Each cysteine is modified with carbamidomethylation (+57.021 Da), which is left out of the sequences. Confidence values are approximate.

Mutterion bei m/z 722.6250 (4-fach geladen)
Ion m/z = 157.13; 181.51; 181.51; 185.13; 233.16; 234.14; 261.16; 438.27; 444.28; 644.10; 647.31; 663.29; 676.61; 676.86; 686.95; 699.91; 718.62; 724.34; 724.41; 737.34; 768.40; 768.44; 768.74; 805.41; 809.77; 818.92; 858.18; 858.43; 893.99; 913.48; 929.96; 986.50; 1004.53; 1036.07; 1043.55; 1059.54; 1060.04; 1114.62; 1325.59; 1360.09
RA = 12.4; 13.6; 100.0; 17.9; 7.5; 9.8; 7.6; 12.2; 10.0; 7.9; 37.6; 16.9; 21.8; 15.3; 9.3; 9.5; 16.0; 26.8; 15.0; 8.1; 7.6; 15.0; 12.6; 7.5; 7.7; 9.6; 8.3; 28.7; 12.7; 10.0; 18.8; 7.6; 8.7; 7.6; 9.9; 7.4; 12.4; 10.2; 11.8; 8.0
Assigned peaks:
768.44 y14++
1114.62 y10
444.28 y4
234.14 y2
699.91 y13++
805.41 y7
Peptide: ADMKEMLEFSAVHGVKPLVETMPLSK
Confidence in the match: tentative, 60%
Alternatives: another sequence or form (tentative, 40%)

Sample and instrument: Organism(s): Chlamydomonas reinhardtii. Experimental condition: strain: CC-4422 (dhc1b-3, mt+); genotype: dhc1b-3 temperature-sensitive dynein-2 heavy chain mutant; material: cilia; treatment: 34 °C for 10 hours, in situ DSSO cross-linking; medium: Tris-acetate-phosphate (TAP); extract: DSSO cross-linked peptides, size exclusion chromatography fraction; fraction: SEC A4. Protein digestion was performed with trypsin. Spectra were acquired on Orbitrap Eclipse.